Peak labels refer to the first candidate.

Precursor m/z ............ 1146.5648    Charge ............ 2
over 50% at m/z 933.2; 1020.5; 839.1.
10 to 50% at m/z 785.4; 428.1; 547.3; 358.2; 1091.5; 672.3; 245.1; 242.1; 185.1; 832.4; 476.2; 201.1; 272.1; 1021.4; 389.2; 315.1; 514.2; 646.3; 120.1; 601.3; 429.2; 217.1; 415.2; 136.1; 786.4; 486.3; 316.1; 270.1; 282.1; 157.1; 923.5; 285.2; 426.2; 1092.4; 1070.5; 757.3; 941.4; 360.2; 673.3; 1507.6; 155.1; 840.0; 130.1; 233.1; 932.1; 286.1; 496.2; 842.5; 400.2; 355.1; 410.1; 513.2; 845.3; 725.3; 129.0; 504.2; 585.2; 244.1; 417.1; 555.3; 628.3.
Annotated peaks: 389.2 y3 +FGR[Label:13C(6)15N(4)], 476.2 y4 +S, 547.3 y5 +A, 646.3 y6 +V, 832.4 y8 +GE, 1020.5 y10 +ST, 1091.5 y11 +A, 1507.6 y15, 933.2 y18 2+ +PFL, 428.1 b5, 672.3 b7 +PF, 785.4 b8 +L, 842.5 b9 +G, 941.4 b10 +V, 1070.5 b11 +E, 628.3 y6-H2O, 410.1 b5-H2O, 923.5 b10-H2O, 157.1 a2, 285.2 a4, 400.2 a5, 185.1 y1 or b2, 242.1 y2 or b3, 757.3 y7-H2O or a8, 120.1 imm(F), 673.3 b7 13C, 786.4 b8 13C, 1021.4 y10 13C, 1092.4 y11 13C
ID: LAGADPFLGVEMASTGEVASFGR[Label:13C(6)15N(4)] (99%)
Calculated monoisotopic mass: 2291.1132 Da
Share of listed intensity explained: 54%
Backbone bonds with an ion: 13 of 22
Source protein: Carbamoyl phosphate synthase arginine-specific large chain (CPA2, P03965)
Protein positions: 922-944
Species: Saccharomyces cerevisiae
Neutral mass: 2291.115 Da

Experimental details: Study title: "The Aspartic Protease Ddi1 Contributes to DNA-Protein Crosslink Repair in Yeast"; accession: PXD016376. Species sampled: Saccharomyces cerevisiae. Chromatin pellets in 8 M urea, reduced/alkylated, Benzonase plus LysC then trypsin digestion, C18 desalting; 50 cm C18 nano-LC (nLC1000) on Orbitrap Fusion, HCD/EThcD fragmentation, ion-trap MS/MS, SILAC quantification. Recorded for this sample: material: chromatin fraction. Proteins were cut into peptides with trypsin. Spectra were recorded on Orbitrap Fusion using HCD fragmentation. MS2 resolution: low (0.5 m/z tolerance).